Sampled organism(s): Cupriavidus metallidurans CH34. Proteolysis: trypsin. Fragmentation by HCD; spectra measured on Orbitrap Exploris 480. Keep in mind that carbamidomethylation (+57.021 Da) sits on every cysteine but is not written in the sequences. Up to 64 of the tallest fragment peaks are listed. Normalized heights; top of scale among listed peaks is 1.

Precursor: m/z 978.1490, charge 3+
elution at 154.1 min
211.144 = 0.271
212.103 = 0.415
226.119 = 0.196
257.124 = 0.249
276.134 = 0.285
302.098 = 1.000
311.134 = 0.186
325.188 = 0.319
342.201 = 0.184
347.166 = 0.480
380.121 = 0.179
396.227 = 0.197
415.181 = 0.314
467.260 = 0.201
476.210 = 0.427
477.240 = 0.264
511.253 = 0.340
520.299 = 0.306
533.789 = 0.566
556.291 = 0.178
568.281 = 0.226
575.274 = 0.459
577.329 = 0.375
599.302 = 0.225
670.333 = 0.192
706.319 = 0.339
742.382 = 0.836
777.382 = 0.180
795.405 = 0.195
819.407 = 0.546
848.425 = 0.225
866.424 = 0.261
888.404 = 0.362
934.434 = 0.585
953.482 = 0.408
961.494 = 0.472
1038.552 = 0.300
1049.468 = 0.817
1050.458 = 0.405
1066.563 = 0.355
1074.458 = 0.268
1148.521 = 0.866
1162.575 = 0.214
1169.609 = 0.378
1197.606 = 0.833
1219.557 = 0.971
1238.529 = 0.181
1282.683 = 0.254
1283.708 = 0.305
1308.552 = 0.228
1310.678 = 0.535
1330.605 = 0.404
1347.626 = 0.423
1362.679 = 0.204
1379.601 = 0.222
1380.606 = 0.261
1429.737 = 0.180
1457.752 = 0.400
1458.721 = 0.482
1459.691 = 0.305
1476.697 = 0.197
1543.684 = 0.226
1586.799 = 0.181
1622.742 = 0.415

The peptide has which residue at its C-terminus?
Arginine [R].

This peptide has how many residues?
The peptide has 25 residues.

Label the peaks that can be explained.
347.166 y3+ +GDR
476.210 y4+ +E
575.274 y5+ +V
706.319 y6+ +M
819.407 y7+ +L
934.434 y8+ +D
1049.468 y9+ +D
1148.521 y10+ +V
1219.557 y11+ +A
1347.626 y12+ +Q
1622.742 y14+ +FQ
742.382 b6+
953.482 b8+ +PN
477.240 b8++
1066.563 b9+ +L
533.789 b9++
1197.606 b10+ +M
599.302 b10++
1310.678 b11+ +L
1457.752 b12+ +F
1330.605 y12-NH3+
848.425 b14-H2O++
1169.609 a10+
1282.683 a11+
212.103 int. PN
226.119 int. QP
257.124 int. QQ
276.134 int. FQ
325.188 int. PNL

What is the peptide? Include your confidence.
{"TRLENQPNLMLFQQAVDDLMVEGDR": "firm"}
Likely interfering peptide: DADLLAAVADFEGTYAAYADHQSTMER [z=3] - b3+ 302.098, b4+ 415.181, y7+ 888.404, y9+ 1074.458, y12+ 1379.601